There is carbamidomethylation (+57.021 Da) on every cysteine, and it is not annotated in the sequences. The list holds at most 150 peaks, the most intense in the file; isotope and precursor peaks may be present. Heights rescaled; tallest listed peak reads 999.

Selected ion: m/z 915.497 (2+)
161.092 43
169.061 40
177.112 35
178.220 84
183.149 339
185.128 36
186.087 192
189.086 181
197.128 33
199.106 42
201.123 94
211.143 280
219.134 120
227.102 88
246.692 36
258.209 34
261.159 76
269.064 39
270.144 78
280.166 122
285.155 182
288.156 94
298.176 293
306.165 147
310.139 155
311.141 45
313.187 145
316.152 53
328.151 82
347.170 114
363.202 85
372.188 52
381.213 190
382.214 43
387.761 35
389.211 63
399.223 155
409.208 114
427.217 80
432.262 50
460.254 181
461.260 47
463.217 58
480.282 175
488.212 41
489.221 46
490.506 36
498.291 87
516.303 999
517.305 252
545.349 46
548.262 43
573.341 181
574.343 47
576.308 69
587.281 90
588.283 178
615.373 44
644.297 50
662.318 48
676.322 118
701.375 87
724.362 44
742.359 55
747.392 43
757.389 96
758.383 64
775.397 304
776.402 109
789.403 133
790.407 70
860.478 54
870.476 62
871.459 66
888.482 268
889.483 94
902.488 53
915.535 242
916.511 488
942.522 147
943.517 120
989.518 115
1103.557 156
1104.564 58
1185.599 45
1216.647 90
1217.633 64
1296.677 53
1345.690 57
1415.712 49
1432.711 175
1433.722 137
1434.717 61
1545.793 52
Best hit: IAQFLSDIPETVPLSTV [99%]
Formula: C84H136N18O27
Cleavages seen: 10 of 16
Protein's organism: Homo sapiens
Measured neutral mass: 1828.979 Da
Specificity: one end was not made by the enzyme
Annotation: b2 (185.128), y2-H2O (201.123), y2 (219.134), int(TVP-H2O) (280.166), y3-H2O (288.156), int(TVP) (298.176), y3 (306.165), int(PET-H2O) (310.139), int(PET-H2O) iso1 (311.141), b3 (313.187), int(LSD) (316.152), int(PET) (328.151), int(AQF) (347.170), int(PLST) (399.223), int(PETV) (427.217), a4 (432.262), b4 (460.254), b4 iso1 (461.260), int(FLSD) (463.217), y5-H2O (498.291), y5 (516.303), y5 iso1 (517.305), b5 (573.341), b5 iso1 (574.343), y6 (615.373), b7-H2O (757.389), b7 (775.397), b7 iso1 (776.402), b8-H2O (870.476), b8-NH3 (871.459), b8 (888.482), b8 iso1 (889.483), y9 (942.522), y9 iso1 (943.517), b12-H2O (1296.677)

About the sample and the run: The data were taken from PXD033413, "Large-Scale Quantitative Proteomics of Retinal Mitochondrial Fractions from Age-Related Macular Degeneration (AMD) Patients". Taxonomy: Homo sapiens. The enzyme used for digestion was trypsin. Data acquired on Orbitrap Fusion Lumos.